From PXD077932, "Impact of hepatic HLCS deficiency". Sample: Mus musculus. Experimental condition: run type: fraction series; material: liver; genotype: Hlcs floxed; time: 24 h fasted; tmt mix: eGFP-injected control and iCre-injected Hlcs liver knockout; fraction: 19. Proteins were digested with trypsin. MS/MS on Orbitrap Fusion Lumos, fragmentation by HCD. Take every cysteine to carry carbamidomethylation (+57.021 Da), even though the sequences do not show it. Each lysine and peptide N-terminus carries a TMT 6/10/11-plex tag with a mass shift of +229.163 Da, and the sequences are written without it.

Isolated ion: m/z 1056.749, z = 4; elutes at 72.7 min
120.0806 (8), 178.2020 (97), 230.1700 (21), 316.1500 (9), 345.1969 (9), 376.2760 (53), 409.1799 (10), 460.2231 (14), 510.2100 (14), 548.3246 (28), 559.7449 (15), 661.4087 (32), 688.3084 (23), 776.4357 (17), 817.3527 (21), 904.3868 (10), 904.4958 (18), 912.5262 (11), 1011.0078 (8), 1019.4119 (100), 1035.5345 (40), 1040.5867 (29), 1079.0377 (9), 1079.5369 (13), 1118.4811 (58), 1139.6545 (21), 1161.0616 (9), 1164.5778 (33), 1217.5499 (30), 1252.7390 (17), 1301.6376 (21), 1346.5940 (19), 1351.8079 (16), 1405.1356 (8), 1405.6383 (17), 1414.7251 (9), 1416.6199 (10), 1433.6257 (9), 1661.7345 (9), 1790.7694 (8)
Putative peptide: DDNNESDVVESLDEIYHTGTFAQIHEMQDLGDK with an M+1 precursor
Confidence: likely
Other candidates: DDNNESDVVESLDEIYHTGTFAQ[Deamidated]IHEMQDLGDK, unlikely
Protein's organism: Mus musculus
Observed mass: 4222.967 Da (M+1 peak)
Peak identities for the leading candidate: {"Imm-F": 120.08, "cleaved tag": 230.17, "int(VES)": 316.15, "b_1": 345.20, "y_1": 376.28, "b_2": 460.22, "y_3": 548.32, "y_4": 661.41, "b_4": 688.31, "y_5": 776.44, "b_5": 817.35, "b_6": 904.39, "y_6": 904.50, "b_7": 1019.41, "y_7": 1035.53, "y_17^2": 1079.04, "y_17^2 M+1": 1079.54, "b_8": 1118.48, "y_8": 1164.58, "b_9": 1217.55, "y_9": 1301.64, "b_10": 1346.59, "b_23^2": 1405.14, "a_11": 1405.64, "y_10": 1414.73, "b_11": 1433.63, "b_13": 1661.73, "b_14": 1790.77}